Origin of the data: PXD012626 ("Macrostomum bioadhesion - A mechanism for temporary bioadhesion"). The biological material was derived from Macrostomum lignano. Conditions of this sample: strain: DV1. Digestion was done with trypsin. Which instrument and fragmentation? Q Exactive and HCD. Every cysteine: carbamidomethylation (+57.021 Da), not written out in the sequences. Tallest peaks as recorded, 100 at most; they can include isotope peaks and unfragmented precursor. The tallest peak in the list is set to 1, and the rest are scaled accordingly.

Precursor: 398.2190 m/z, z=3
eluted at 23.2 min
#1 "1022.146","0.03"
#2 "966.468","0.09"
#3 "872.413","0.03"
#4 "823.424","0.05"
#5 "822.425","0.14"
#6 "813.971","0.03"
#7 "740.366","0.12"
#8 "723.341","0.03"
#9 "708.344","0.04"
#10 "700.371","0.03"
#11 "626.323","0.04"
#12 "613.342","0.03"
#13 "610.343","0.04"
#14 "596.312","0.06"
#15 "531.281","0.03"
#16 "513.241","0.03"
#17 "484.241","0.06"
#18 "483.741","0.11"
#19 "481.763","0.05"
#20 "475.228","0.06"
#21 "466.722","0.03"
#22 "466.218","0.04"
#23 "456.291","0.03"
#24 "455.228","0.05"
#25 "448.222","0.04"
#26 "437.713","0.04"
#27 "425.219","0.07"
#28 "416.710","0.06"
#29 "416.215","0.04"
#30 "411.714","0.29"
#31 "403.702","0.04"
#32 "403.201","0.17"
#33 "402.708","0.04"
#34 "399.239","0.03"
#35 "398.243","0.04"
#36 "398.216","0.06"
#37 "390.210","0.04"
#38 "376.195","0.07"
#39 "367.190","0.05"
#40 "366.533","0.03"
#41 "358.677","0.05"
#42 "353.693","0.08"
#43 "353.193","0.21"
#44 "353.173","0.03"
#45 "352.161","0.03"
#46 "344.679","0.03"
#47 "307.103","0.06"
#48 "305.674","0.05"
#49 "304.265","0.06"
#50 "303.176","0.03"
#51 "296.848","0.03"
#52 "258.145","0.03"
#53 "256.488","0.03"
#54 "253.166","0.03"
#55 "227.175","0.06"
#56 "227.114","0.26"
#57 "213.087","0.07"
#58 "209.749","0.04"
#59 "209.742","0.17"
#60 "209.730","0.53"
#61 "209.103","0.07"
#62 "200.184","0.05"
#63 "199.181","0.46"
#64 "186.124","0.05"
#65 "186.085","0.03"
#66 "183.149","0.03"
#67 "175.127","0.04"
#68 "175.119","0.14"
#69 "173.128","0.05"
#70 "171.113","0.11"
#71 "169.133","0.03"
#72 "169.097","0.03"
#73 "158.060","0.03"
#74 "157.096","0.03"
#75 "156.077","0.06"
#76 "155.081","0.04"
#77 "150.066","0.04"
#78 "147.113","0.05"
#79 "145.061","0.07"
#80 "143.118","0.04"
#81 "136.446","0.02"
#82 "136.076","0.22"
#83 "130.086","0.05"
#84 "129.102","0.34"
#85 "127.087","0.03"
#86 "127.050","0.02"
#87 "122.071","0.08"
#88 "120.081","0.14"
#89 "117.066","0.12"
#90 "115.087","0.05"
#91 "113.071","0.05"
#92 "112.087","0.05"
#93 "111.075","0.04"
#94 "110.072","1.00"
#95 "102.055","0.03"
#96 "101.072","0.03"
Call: IIGSPDRLNHA
How sure: high, 99%
Next best: -
Modified residues: none
Elemental formula: C51H85N17O16
Monoisotopic mass: 1191.6360 Da
Mass error: -0.7 ppm
Intensity explained: 43%
Bond coverage: 5 of 10
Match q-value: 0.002
Observed mass: 1191.635 Da
Termini: one end was not made by the enzyme
Assigned peaks: imm(H) = 110.072, imm(H) isotope = 111.075, imm(R-NH3) = 112.087, a2 = 199.181, a2 isotope = 200.184, y2-H2O = 209.103, y2 = 227.114, b2 = 227.175, int IGS = 258.145, y5 2+ = 305.674, p 3+ = 398.216, y7-H2O 2+ = 402.708, y7-NH3 2+ = 403.201, y7-NH3 2+ isotope = 403.702, y7 2+ = 411.714, y8 2+ = 455.228, y9-NH3 2+ = 475.228, y9 2+ = 483.741, y9 2+ isotope = 484.241, y10-H2O 2+ = 531.281, int PDRLN = 596.312, y5 = 610.343, y6-NH3 = 708.344, y7 = 822.425, y7 isotope = 823.424, y9 = 966.468